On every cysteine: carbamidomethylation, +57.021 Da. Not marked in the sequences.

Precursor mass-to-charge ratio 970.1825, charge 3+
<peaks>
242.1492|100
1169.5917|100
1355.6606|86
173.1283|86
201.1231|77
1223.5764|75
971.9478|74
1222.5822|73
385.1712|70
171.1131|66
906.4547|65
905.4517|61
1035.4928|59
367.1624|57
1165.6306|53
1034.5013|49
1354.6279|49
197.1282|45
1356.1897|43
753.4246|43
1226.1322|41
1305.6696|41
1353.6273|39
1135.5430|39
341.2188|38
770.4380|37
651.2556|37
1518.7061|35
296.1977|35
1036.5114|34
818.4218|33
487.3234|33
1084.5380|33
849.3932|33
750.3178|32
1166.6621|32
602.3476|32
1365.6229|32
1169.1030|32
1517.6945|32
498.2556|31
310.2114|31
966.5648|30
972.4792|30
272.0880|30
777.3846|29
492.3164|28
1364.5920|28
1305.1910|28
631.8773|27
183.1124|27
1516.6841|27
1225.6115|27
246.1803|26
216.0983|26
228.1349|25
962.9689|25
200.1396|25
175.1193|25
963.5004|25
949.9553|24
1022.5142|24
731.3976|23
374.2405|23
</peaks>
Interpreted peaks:
mz,ion
171.11,b2
242.15,b3
246.18,y2
310.21,internal LPV
341.22,b4
374.24,y3
487.32,y4
602.35,y5
731.40,y6
750.32,y13-NH3^2+
753.42,b8-NH3
770.44,b8
818.42,y7
905.45,y8
906.45,y16-H2O^2+
962.97,y17-H2O^2+
966.56,b10
1034.50,y9
1135.54,y10
1222.58,y11
1223.58,y11 iso1
1225.61,y22-NH3^2+
1353.63,y12
1354.63,y12 iso1
1516.68,y13
1517.69,y13 iso1
1518.71,y13 iso2
Best candidate: AVAVTNTLPVLLSLYMSTESSEDLQVK
Est. probability: 0.99
Molecular formula: C128H214N30O44S
Precursor mass error: +3.6 ppm
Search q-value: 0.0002
Precursor neutral mass: 2907.526 Da
Order not fixed by the main ion series: A1-V2, T5-L8, P9-V10, L11-L14, V26-K27

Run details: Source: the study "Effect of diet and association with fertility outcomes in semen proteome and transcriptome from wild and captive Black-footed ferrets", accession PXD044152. Source species: Mustela nigripes. Semen pellets lysed in RIPA buffer with protease/phosphatase inhibitors; S-Trap tryptic digestion; C18 nanoLC (60 min) on Orbitrap Exploris 480, data-dependent top-30 HCD acquisition; label-free quantification with MSFragger/IonQuant. The sample was digested using trypsin.